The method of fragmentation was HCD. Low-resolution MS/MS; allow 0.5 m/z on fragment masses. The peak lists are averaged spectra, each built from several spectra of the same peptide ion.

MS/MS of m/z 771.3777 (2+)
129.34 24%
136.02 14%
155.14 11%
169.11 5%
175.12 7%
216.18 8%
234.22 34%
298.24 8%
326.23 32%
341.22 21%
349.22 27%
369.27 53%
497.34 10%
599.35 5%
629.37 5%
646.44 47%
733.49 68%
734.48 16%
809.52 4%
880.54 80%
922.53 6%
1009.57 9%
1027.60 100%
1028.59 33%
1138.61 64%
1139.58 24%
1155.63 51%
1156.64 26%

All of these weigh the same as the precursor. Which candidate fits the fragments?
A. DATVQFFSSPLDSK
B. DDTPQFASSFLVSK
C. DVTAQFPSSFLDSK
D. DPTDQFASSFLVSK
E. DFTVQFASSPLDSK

A, i.e. DATVQFFSSPLDSK.

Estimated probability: 0.99
Marked peaks: 1027.60 [y9] | 880.54 [y8] | 733.49 [y7] | 1138.61 [y10-17] | 369.27 [b4-18] | 1155.63 [y10] | 646.44 [y6] | 234.22 [y2] | 1028.59 [y9 iso1] | 349.22 [y3] | 1156.64 [y10 iso1] | 1139.58 [y10-17 iso1] | 734.48 [y7 iso1] | 497.34 [b5-18] | 1009.57 [y9-18] | 216.18 [y2-18] | 169.11 [b2-18] | 629.37 [y6-17] | 809.52 [b7]